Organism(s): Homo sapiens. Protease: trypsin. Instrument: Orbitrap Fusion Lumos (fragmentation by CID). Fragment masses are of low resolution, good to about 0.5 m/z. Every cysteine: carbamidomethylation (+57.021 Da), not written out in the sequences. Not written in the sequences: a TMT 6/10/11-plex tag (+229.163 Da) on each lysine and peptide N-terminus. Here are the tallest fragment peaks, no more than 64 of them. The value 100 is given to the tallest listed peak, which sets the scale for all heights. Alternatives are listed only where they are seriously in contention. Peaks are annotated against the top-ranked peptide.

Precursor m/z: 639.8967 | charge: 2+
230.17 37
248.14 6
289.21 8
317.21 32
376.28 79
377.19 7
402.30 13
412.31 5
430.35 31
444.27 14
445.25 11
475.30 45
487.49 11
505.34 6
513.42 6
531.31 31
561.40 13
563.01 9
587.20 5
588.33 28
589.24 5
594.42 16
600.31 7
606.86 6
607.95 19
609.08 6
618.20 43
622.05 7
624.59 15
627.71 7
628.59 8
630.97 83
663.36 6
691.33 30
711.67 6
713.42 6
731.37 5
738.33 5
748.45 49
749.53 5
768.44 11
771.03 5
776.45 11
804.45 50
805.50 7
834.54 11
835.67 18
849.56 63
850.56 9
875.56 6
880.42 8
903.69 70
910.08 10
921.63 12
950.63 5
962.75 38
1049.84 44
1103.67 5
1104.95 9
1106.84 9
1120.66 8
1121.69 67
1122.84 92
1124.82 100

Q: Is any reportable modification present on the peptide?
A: No, nothing to report.

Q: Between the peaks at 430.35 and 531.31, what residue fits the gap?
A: The gap is 100.96, which matches threonine (T), residue mass 101.05.

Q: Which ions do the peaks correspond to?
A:
m/z 376.28: y1
m/z 475.30: y2
m/z 588.33: y3
m/z 748.45: y4
m/z 849.56: y5
m/z 962.75: y6
m/z 317.21: b1
m/z 430.35: b2
m/z 531.31: b3
m/z 691.33: b4
m/z 804.45: b5
m/z 731.37: y4-NH3
m/z 412.31: b2-H2O
m/z 513.42: b3-H2O
m/z 289.21: a1
m/z 402.30: a2
m/z 663.36: a4
m/z 776.45: a5
m/z 875.56: a6
m/z 630.97: p-H2O++
m/z 377.19: y1 isotope
m/z 589.24: y3 isotope
m/z 749.53: y4 isotope
m/z 805.50: b5 isotope
m/z 850.56: y5 isotope

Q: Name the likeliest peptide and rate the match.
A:
  SLTCLVK (almost certain, 99%)